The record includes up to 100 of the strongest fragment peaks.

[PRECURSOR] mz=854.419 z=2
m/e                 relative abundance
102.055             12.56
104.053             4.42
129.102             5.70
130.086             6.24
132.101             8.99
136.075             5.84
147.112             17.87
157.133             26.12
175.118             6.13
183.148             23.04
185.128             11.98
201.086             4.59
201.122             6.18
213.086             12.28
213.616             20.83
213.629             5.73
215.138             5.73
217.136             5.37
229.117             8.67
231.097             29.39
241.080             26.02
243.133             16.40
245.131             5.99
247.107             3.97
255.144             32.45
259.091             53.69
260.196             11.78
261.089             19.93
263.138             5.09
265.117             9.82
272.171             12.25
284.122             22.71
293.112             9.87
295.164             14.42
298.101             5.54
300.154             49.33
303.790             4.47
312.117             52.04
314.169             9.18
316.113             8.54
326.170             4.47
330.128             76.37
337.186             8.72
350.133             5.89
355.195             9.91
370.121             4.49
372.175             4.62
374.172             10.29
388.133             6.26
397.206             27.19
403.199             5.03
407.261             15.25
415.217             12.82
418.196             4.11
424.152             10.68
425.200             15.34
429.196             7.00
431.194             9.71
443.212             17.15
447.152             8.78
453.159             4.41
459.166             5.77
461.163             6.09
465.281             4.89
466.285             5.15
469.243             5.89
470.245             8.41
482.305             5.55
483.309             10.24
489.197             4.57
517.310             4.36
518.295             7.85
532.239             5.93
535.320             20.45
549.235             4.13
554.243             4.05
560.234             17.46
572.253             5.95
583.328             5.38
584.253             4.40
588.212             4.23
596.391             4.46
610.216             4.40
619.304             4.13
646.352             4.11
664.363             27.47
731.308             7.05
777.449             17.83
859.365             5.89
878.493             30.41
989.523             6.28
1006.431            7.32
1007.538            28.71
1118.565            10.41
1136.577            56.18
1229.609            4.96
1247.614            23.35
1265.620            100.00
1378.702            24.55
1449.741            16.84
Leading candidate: EEAIEEETLEQFLK (prob. 99%)
Mods: none | Theoretical neutral mass: 1706.8251 Da | Intensity explained: 60% | From protein: SH3 domain-binding glutamic acid-rich-like protein (LOC116303176, A0A6P8INB4) | Location: 79-92 | Observed mass: 1706.823 Da | Stretches of unproven order: none
Peak assignments:
102.055 → a(1)
129.102 → y(1)-H2O
130.086 → y(1)-NH3
147.112 → y(1)
157.133 → int AI-CO
185.128 → int AI
201.086 → int EA
215.138 → int TL
231.097 → a(2)
241.080 → b(2)-H2O
243.133 → int IE
259.091 → b(2)
260.196 → y(2)
312.117 → b(3)-H2O
314.169 → int EAI
330.128 → b(3)
370.121 → int EEE-H2O
372.175 → int IEE
388.133 → int EEE
407.261 → y(3)
415.217 → a(4)
425.200 → b(4)-H2O
443.212 → b(4)
517.310 → y(4)-H2O
518.295 → y(4)-NH3
535.320 → y(4)
554.243 → b(5)-H2O
572.253 → b(5)
646.352 → y(5)-H2O
664.363 → y(5)
777.449 → y(6)
878.493 → y(7)
989.523 → y(8)-H2O
1007.538 → y(8)
1118.565 → y(9)-H2O
1136.577 → y(9)
1247.614 → y(10)-H2O
1265.620 → y(10)
1378.702 → y(11)
1449.741 → y(12)

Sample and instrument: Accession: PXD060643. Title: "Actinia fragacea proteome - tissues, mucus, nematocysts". Sampled organism(s): Actinia fragacea. The sample: extract: SDT buffer protein extract, trypsin digest. Digestion: trypsin. The instrument in this experiment was Q Exactive HF; ions were fragmented by HCD.